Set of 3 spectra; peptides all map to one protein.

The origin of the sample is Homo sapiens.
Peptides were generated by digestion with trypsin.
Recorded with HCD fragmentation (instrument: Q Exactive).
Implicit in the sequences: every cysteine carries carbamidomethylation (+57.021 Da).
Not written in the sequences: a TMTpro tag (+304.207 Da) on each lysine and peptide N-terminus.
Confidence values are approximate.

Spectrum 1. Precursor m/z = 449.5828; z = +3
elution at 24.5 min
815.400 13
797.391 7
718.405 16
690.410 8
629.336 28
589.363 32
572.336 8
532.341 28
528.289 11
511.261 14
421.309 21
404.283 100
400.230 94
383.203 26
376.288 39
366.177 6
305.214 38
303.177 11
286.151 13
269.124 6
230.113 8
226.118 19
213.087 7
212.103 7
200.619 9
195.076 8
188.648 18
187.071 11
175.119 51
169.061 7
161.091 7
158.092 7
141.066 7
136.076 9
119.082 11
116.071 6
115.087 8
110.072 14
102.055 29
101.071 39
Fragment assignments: 101.071 -> imm. Q | 102.055 -> imm. E | 158.092 -> y1-NH3 | 169.061 -> int(GE-H2O) | 175.119 -> y1 | 187.071 -> int(GE) | 200.619 -> y3++ | 212.103 -> int(TQ-H2O) | 226.118 -> int(QP) | 230.113 -> int(TQ) | 286.151 -> y2-NH3 | 303.177 -> y2 | 305.214 -> cleaved tag | 376.288 -> a1 | 383.203 -> y3-NH3 | 400.230 -> y3 | 404.283 -> b1 | 511.261 -> y4-NH3 | 528.289 -> y4 | 532.341 -> b2 | 572.336 -> b3-NH3 | 589.363 -> b3 | 629.336 -> y5 | 690.410 -> a4 | 718.405 -> b4 | 797.391 -> y7-H2O | 815.400 -> y7
Candidate peptides:
1. VQGETQPQR [0.99]

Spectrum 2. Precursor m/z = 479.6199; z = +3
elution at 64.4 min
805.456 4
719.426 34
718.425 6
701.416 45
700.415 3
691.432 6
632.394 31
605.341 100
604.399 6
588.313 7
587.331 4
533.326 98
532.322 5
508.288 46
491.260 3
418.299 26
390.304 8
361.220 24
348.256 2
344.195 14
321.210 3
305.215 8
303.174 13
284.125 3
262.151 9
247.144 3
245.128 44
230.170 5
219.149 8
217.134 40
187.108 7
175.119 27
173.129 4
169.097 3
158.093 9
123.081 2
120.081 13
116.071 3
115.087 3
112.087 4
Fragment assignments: 112.087 -> imm. R-NH3 | 120.081 -> imm. F | 158.093 -> y1-NH3 | 169.097 -> int(VS-H2O) | 175.119 -> y1 | 187.108 -> int(VS) | 217.134 -> int(PF-CO) | 219.149 -> int(FV-CO) | 245.128 -> int(PF) | 247.144 -> int(FV) | 262.151 -> y2 | 303.174 -> y5++ | 305.215 -> cleaved tag | 344.195 -> y3-NH3 | 361.220 -> y3 | 390.304 -> a1 | 418.299 -> b1 | 491.260 -> y4-NH3 | 508.288 -> y4 | 533.326 -> b2 | 587.331 -> y5-H2O | 588.313 -> y5-NH3 | 604.399 -> a3 | 605.341 -> y5 | 632.394 -> b3 | 691.432 -> a4 | 700.415 -> y6-H2O | 701.416 -> b4-H2O | 718.425 -> y6 | 719.426 -> b4 | 805.456 -> y7
Candidate peptides:
1. LDVSLPFVSR [0.99]

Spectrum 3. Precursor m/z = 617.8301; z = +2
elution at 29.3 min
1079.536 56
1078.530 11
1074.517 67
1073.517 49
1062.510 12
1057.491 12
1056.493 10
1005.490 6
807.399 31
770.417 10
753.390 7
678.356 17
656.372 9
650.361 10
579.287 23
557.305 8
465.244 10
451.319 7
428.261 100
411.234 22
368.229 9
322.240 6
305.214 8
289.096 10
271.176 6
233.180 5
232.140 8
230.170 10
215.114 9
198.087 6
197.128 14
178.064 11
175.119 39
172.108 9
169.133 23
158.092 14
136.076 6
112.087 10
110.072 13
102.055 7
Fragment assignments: 102.055 -> imm. E | 112.087 -> imm. R-NH3 | 158.092 -> y1-NH3 | 169.133 -> int(PV-CO) | 175.119 -> y1 | 197.128 -> int(PV) | 215.114 -> y2-NH3 | 232.140 -> y2 | 305.214 -> cleaved tag | 411.234 -> y4-NH3 | 428.261 -> y4 | 465.244 -> b1 | 557.305 -> y5 | 579.287 -> b2 | 650.361 -> a3 | 656.372 -> y6 | 678.356 -> b3 | 753.390 -> y7-NH3 | 770.417 -> y7 | 807.399 -> b4
Candidate peptides:
1. CNVEPVGR [0.99]

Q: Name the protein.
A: Mediator of DNA damage checkpoint protein 1 (MDC1, Q14676).